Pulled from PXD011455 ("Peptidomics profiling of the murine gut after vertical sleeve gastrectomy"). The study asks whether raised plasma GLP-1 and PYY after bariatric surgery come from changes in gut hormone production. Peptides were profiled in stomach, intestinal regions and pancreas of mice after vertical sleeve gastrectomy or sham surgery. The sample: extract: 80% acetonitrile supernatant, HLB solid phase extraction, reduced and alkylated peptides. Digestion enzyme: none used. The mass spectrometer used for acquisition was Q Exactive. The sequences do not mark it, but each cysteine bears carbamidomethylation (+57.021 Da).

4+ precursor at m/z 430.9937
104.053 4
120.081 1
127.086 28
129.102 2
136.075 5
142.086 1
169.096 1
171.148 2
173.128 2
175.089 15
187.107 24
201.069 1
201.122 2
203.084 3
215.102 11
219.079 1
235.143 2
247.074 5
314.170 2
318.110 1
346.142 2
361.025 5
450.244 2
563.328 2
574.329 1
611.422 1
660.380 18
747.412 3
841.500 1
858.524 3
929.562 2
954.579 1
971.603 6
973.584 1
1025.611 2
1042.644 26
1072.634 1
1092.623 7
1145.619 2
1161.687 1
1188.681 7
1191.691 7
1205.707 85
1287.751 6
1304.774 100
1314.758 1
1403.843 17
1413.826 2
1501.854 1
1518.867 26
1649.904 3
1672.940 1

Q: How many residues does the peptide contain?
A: Length: 15 residues.

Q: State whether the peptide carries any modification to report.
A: No, nothing to report.

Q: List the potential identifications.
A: AMDVVYALKRQGRTL
Reliability: very high, 99%

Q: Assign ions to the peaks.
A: 104.053: imm(M), 136.075: imm(Y), 175.089: a(2), 187.107: internal DV-CO, 203.084: b(2), 215.102: internal DV, 219.079: internal MD-CO, 247.074: internal MD, 314.170: internal DVV, 318.110: b(3), 346.142: internal MDV, 574.329: y(5), 841.500: y(7)-NH3, 858.524: y(7), 954.579: y(8)-NH3, 971.603: y(8), 1025.611: y(9)-NH3, 1042.644: y(9), 1188.681: y(10)-NH3, 1205.707: y(10), 1287.751: y(11)-NH3, 1304.774: y(11), 1403.843: y(12), 1501.854: y(13)-NH3, 1518.867: y(13), 1649.904: y(14)

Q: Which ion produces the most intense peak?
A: The peak at m/z 1304.774 is the ion y(11), which here means the last 11 residues (VYALKRQGRTL), charge 1+.

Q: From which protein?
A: Histone H4 (H4c1, P62806), residues 84 to 98; the same sequence is also encoded elsewhere (other genes: 1).

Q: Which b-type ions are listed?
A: b2 and b3.